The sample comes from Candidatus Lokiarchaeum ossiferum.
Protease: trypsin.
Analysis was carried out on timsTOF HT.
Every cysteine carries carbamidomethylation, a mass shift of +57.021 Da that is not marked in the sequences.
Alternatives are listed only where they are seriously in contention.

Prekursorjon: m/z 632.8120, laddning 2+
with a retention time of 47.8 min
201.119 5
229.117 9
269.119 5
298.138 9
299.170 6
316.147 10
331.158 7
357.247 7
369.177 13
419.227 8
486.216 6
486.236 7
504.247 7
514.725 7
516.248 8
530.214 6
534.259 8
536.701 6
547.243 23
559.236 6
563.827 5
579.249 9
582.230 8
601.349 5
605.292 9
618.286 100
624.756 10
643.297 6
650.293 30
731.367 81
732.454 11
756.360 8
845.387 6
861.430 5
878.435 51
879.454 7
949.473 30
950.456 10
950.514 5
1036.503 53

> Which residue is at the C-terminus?
R, that is, arginine.

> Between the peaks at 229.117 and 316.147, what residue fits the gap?
The gap amounts to 87.030; the matching residue is serine (S) at residue mass 87.032.

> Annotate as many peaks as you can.
201.119 (a2) | 229.117 (b2) | 298.138 (b3-H2O) | 299.170 (internal LAN) | 316.147 (b3) | 369.177 (b4-H2O) | 419.227 (internal LSAF) | 516.248 (b5-H2O) | 530.214 (y4-NH3) | 534.259 (b5) | 547.243 (y4) | 618.286 (y5) | 731.367 (y6) | 878.435 (y7) | 949.473 (y8) | 1036.503 (y9)

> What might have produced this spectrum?
  DLSAFLANEER 99%

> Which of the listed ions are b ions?
b2, b3 and b5.